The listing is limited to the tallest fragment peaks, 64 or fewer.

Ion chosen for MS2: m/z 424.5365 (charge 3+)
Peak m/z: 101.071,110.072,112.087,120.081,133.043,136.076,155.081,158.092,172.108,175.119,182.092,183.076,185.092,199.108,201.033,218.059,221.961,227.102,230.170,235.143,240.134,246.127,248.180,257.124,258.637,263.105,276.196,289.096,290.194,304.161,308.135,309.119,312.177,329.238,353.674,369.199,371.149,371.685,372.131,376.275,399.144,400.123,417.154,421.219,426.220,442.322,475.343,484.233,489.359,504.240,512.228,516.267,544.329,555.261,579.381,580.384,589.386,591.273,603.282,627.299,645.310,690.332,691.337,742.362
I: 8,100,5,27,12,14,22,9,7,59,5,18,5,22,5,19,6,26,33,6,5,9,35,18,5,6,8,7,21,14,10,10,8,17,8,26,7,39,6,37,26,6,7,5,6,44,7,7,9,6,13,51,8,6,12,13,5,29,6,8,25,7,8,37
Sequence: QAGC(+57.02)LPEFGHR
Match confidence: very strong
Monoisotopic mass: 1270.5877 Da
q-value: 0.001
Order not fixed by the main ion series: Q1-G3
Fragment matches: 110.072 [H immonium], 175.119 [y1], 516.267 [y4], 371.685 [y6 2+], 742.362 [y6], 120.081 [F immonium], 227.102 [internal PE], 399.144 [b4-H2O], 369.199 [y3], 645.310 [y5], 199.108 [internal PE-CO], 218.059 [internal GC(+57.02)], 257.124 [b3], 183.076 [b2-NH3], 512.228 [b5-H2O], 133.043 [C(cam) immonium], 158.092 [y1-NH3], 101.071 [a1], 312.177 [y2], 289.096 [internal AGC(+57.02)], 417.154 [b4], 172.108 [a2], 400.123 [b4-NH3], 112.087 [R-NH3 immonium], 182.092 [b2-H2O], 258.637 [y4 2+]

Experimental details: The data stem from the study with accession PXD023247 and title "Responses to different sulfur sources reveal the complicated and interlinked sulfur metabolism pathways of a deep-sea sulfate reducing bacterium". organism=Oceanidesulfovibrio marinus. Conditions of this sample: run type: fraction series; strain: CS1; material: cells. Proteins were subjected to digestion with trypsin. Tandem mass spectra were obtained on Q Exactive Plus by means of HCD fragmentation.